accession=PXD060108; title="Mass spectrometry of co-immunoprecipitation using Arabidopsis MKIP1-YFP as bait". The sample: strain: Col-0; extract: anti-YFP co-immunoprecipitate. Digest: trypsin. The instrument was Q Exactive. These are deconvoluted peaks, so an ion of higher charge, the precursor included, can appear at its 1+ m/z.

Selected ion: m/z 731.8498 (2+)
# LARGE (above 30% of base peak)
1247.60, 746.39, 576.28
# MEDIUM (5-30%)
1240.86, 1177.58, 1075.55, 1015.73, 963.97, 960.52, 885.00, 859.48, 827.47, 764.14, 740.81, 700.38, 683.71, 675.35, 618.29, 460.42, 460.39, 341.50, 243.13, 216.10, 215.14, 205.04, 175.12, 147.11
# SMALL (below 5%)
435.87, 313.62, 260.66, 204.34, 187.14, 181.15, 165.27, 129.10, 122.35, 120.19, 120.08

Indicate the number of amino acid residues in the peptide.
The peptide has 13 residues.

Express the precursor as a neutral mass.
Using (m/z − 1.00728) × 2, the mass is 1461.685 Da.

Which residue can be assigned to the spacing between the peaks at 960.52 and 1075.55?
Subtraction gives 115.03, which matches the residue mass of aspartate (D) (115.03).

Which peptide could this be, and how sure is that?
- SQGDDTLAVWSQR	0.99

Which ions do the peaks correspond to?
175.12 -> y_1; 187.14 -> int. TL-CO; 215.14 -> int. TL; 216.10 -> b_2; 576.28 -> y_4; 675.35 -> y_5; 746.39 -> y_6; 859.48 -> y_7; 960.52 -> y_8; 1075.55 -> y_9; 1247.60 -> y_11

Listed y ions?
y1, y4, y5, y6, y7, y8, y9 and y11.

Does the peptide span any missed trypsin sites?
Missed cleavages: none.

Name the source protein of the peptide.
Amine oxidase [copper-containing] alpha 2, peroxisomal (CuAOalpha2, F4IAX0), residues 597 to 609 (shared; other genes: 12).

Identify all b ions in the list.
b2.